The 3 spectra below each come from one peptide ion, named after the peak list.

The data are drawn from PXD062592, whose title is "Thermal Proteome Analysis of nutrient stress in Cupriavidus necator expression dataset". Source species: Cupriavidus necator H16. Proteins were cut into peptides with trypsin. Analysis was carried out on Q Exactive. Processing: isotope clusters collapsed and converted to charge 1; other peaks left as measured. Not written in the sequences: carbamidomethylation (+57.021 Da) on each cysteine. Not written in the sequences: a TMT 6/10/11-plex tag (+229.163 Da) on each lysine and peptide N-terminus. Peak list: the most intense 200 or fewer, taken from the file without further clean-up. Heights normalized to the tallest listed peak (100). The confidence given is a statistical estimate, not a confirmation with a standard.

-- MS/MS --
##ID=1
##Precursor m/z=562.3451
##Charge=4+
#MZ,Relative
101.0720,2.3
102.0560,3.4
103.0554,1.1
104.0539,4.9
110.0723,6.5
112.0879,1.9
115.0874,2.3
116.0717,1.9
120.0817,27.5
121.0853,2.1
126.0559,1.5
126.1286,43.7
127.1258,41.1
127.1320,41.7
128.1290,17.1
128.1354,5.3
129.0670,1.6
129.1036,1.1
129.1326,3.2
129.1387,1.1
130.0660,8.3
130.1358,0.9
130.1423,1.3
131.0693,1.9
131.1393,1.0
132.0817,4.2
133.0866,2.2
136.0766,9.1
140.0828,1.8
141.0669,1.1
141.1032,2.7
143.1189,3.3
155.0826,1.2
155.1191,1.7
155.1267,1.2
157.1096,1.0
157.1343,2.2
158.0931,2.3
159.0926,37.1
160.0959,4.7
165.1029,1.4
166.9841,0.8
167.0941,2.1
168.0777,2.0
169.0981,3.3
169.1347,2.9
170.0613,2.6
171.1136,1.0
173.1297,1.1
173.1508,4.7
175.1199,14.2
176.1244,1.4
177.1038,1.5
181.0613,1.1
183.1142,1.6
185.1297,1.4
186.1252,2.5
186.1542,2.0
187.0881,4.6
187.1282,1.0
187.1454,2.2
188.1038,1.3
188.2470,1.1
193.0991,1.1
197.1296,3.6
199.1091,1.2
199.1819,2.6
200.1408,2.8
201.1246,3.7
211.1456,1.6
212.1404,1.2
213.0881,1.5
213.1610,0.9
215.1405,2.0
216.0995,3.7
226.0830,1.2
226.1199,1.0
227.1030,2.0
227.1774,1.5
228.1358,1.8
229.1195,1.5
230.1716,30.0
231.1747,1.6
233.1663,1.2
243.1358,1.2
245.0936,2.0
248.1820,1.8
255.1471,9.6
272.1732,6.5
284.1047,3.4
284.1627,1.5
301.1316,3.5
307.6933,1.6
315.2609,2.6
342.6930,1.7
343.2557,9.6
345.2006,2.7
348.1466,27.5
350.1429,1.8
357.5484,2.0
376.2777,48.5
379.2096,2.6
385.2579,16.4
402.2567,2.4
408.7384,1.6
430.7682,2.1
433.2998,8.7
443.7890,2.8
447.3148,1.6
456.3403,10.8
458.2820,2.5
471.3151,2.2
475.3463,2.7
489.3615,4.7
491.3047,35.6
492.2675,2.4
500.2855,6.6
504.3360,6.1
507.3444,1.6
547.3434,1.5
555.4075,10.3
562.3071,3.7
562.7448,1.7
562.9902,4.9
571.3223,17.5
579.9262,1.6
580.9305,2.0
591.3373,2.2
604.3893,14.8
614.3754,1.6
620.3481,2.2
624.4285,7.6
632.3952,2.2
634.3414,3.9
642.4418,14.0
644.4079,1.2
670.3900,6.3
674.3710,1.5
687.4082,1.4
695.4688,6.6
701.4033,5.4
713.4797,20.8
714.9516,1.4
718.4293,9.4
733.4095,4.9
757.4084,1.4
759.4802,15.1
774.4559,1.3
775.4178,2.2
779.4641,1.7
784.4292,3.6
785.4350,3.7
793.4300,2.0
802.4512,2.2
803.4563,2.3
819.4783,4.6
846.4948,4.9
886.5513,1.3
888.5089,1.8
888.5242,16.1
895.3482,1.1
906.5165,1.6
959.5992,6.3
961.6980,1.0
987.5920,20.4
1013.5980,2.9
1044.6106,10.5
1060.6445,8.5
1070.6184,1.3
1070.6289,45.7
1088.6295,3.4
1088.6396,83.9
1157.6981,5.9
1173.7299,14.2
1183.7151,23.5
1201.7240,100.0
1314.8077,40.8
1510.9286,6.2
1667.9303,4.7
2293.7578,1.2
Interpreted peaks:
- imm E, 102.0560
- tag reporter, 126.1286
- tag reporter, 127.1258
- tag reporter, 127.1320
- tag reporter, 128.1290
- tag reporter, 128.1354
- tag reporter, 129.1326
- tag reporter, 129.1387
- tag reporter, 130.1358
- tag reporter, 130.1423
- tag reporter, 131.1393
- int(VT-28), 173.1297
- int(VT-18), 183.1142
- int(TL-28), 187.1454
- int(TN-28), 188.1038
- int(TL-18), 197.1296
- int(LI-28), 199.1819
- int(NL-28), 200.1408
- int(VT), 201.1246
- int(TL), 215.1405
- int(TN), 216.0995
- int(LI), 227.1774
- int(NL), 228.1358
- int(EV), 229.1195
- whole tag, 230.1716
- whole tag 13C, 231.1747
- y1, 376.2777
- y2, 491.3047
- y3, 604.3893
- y4-17, 701.4033
- y4, 718.4293
- b3, 759.4802
- y5-17, 802.4512
- y5, 819.4783
- b4, 888.5242
- a5, 959.5992
- b5, 987.5920
- a6, 1060.6445
- b6-18, 1070.6289
- b6, 1088.6396
- a7, 1173.7299
- b7-18, 1183.7151
- b7, 1201.7240
- b8, 1314.8077
- b10-18, 1510.9286
Candidate: KGDEVTLILTNLDK, near certain
PTMs: only the fixed ones
Chemical formula: C92[13C]12H179N20[15N]3O30
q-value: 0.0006

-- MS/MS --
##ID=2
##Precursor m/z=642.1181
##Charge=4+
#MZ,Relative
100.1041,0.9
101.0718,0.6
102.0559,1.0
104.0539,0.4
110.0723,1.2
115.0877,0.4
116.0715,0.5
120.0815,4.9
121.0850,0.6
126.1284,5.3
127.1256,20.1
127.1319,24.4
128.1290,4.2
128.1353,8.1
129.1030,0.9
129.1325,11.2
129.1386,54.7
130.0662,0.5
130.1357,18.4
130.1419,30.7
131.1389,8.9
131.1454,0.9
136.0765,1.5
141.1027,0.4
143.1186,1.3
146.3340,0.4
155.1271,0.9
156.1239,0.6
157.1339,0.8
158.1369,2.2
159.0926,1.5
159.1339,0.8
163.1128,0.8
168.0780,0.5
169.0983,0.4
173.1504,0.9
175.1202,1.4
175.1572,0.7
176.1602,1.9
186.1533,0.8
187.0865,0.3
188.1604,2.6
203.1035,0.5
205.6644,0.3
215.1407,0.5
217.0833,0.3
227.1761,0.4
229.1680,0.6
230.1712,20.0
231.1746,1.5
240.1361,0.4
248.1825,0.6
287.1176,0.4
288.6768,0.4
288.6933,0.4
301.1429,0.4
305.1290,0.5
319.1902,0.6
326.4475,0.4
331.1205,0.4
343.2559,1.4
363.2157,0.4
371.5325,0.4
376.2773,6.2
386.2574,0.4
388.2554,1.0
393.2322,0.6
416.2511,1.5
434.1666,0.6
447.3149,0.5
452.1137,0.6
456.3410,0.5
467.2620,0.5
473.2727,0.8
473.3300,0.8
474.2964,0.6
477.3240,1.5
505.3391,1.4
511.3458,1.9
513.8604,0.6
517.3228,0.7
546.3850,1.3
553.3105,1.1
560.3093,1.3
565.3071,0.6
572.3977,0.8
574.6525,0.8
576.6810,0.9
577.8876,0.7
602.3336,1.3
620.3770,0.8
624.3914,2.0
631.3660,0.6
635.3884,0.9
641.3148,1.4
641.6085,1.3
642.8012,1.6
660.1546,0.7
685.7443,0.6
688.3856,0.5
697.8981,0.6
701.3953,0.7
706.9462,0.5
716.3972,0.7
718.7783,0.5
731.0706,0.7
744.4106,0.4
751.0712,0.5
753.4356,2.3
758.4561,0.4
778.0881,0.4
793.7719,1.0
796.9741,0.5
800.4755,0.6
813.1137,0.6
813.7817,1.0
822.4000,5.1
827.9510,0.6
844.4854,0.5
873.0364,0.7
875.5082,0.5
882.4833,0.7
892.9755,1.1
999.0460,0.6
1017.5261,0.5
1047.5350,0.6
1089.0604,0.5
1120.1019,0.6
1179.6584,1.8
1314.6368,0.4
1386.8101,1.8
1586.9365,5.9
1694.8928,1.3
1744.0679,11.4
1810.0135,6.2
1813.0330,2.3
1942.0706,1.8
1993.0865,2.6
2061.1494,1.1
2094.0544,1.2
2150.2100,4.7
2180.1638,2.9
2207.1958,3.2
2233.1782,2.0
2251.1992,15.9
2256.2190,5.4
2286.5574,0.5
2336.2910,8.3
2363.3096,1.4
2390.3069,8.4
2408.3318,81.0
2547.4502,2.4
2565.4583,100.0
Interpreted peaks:
- imm E, 102.0559
- imm F, 120.0815
- imm F 13C, 121.0850
- tag reporter, 126.1284
- tag reporter, 127.1256
- tag reporter, 127.1319
- tag reporter, 128.1290
- tag reporter, 128.1353
- tag reporter, 129.1325
- tag reporter, 129.1386
- tag reporter, 130.1357
- tag reporter, 130.1419
- tag reporter, 131.1389
- tag reporter, 131.1454
- imm W, 159.0926
- whole tag, 230.1712
- whole tag 13C, 231.1746
- y1, 376.2773
- a1, 388.2554
- b1, 416.2511
- b2, 473.2727
- y2, 477.3240
- b3, 560.3093
- y6^2, 620.3770
- y3, 624.3914
- y4, 753.4356
- b5, 822.4000
- y5, 882.4833
- b6, 1179.6584
- y7, 1386.8101
- y8, 1744.0679
- b9, 1813.0330
- b10, 1942.0706
- y12, 2150.2100
- precursor, 2565.4583
Candidate: WGSFDKFKEEFTK, very likely
PTMs: only the fixed ones
Chemical formula: C111[13C]16H189N21[15N]4O30
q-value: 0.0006

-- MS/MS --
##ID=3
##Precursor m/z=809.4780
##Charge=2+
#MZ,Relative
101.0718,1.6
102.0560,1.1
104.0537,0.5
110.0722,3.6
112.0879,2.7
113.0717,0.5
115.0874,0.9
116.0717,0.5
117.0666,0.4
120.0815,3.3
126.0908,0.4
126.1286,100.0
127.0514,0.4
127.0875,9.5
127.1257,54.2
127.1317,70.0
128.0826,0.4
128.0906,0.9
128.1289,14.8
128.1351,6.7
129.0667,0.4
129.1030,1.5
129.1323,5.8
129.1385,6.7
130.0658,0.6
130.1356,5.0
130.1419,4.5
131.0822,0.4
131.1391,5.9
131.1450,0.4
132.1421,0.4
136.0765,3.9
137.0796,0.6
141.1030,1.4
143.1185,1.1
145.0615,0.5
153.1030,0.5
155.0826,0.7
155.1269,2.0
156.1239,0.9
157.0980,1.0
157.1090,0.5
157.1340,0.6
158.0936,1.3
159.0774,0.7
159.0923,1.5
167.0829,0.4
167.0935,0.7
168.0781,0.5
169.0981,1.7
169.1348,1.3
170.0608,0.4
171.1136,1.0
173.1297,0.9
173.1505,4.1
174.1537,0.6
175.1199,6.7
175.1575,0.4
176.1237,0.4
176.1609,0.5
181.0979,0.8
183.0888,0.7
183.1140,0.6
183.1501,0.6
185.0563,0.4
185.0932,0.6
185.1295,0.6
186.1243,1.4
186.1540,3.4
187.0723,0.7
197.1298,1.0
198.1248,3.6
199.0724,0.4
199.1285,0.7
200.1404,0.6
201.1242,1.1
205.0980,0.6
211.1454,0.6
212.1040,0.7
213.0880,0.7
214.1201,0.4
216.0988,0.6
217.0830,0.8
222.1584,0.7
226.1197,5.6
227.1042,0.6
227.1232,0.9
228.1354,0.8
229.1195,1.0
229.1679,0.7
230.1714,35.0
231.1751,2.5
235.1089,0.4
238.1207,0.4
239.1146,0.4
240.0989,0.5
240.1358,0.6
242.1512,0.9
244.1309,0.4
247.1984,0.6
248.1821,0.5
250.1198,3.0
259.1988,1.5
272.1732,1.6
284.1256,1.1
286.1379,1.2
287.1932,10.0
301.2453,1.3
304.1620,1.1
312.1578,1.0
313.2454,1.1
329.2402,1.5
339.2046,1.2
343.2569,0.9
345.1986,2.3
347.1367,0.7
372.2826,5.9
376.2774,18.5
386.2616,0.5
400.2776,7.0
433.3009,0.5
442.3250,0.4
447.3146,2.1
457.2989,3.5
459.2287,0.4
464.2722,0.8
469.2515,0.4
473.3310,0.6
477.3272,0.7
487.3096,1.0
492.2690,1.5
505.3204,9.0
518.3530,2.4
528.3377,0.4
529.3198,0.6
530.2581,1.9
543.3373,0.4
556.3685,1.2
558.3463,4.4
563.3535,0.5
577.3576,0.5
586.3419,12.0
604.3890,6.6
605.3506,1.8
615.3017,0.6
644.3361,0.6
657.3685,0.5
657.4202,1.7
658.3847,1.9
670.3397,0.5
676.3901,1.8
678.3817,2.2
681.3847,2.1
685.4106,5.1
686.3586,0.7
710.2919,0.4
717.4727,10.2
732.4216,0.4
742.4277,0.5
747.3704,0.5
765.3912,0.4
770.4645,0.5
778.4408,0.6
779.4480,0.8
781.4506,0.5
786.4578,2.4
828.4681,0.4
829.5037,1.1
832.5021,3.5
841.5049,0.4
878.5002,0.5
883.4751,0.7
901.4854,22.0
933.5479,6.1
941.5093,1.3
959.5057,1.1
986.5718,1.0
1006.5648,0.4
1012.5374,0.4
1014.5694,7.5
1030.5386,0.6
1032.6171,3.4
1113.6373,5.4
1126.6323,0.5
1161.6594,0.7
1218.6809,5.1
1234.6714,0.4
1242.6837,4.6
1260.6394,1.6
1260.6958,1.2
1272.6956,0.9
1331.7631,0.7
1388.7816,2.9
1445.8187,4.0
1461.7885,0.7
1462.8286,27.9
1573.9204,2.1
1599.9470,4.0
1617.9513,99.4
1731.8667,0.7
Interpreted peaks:
- imm E, 102.0560
- tag reporter, 126.1286
- tag reporter, 127.1257
- tag reporter, 127.1317
- tag reporter, 128.1289
- tag reporter, 128.1351
- tag reporter, 129.1323
- tag reporter, 129.1385
- tag reporter, 130.1356
- tag reporter, 130.1419
- tag reporter, 131.1391
- tag reporter, 131.1450
- tag reporter 13C, 132.1421
- whole tag, 230.1714
- whole tag 13C, 231.1751
- a1, 259.1988
- b1, 287.1932
- a2, 372.2826
- y1, 376.2774
- b2, 400.2776
- b3, 457.2989
- y2-18, 487.3096
- y2, 505.3204
- a4, 558.3463
- b4, 586.3419
- y3, 604.3890
- a5, 657.4202
- b5, 685.4106
- y4, 717.4727
- b6, 786.4578
- y5, 832.5021
- b7-18, 883.4751
- b7, 901.4854
- y6, 933.5479
- a8, 986.5718
- b8, 1014.5694
- y7, 1032.6171
- b9, 1113.6373
- y8, 1161.6594
- y9, 1218.6809
- b10, 1242.6837
- y10, 1331.7631
- precursor, 1617.9513
Candidate: GIGEVTDIVEK, near certain
PTMs: only the fixed ones
Chemical formula: C66[13C]8H126N14[15N]2O23
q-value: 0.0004